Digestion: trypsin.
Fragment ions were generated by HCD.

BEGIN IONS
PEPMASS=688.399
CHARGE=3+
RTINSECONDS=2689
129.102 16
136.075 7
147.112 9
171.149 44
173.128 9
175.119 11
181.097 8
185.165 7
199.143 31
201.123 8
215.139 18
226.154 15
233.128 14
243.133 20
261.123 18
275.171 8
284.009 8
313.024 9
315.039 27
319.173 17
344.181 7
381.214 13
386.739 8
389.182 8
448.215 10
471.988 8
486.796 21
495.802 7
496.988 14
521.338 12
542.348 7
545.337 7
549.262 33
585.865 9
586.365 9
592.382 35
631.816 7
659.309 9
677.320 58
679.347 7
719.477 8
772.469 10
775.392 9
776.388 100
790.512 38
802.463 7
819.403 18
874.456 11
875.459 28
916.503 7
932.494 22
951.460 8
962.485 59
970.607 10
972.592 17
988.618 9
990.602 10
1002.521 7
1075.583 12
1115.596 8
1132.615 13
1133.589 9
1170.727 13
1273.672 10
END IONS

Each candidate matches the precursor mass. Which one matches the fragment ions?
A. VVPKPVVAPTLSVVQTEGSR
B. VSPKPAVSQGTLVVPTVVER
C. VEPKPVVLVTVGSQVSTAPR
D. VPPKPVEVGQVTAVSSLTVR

VVPKPVVAPTLSVVQTEGSR (A).

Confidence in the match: very strong
Ion assignments: a2 (171.15), internal LS-CO (173.13), y1 (175.12), b2 (199.14), internal LS (201.12), internal TL (215.14), internal PK (226.15), y3 (319.17), y4 (448.22), b5 (521.34), b11-H2O 2+ (542.35), y5 (549.26), b12-H2O 2+ (585.87), b12-NH3 2+ (586.37), internal PKPVVA (592.38), y6-H2O (659.31), y6 (677.32), b7 (719.48), y7 (776.39), b8 (790.51), y8 (875.46), y9 (962.49), b10-H2O (970.61), b10 (988.62), y10 (1075.58), b12-H2O (1170.73), y12 (1273.67)